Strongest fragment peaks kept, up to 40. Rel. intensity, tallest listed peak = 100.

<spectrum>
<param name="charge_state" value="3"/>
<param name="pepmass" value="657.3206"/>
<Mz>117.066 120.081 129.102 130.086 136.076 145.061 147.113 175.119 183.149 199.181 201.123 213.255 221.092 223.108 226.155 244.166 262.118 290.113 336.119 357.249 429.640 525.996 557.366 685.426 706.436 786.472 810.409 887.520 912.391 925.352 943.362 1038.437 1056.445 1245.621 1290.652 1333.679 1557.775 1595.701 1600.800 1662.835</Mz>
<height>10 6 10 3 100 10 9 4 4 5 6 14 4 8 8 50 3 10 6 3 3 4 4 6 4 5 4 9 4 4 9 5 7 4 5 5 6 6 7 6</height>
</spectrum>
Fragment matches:
| m/z | ion |
|---|---|
| 117.07 | a2 |
| 129.10 | y1-H2O |
| 130.09 | y1-NH3 |
| 136.08 | imm(Y) |
| 145.06 | b2 |
| 147.11 | y1 |
| 201.12 | int(VT) |
| 221.09 | int(YG) |
| 226.16 | y2-H2O |
| 244.17 | y2 |
| 290.11 | b3-H2O |
| 357.25 | y3 |
| 557.37 | y5 |
| 685.43 | y6 |
| 786.47 | y7 |
| 887.52 | y8 |
| 1595.70 | b16-H2O |
| 1662.84 | y16 |
Suggested sequence: GSYGDLGGPIITTQVTIPK + an iron(III) ion in place of three protons (+52.911 Da) (site open), fairly high
Taxon: Homo sapiens

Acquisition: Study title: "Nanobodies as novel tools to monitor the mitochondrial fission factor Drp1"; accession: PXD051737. Taxon: Homo sapiens. The sample: strain: HEK293; material: cell lysate pull-down (bound fraction); extract: nanotrap immunoprecipitation. Digestion was done with trypsin. Run on Q Exactive HF. Charge deconvolution was applied to those fragments whose charge was readable.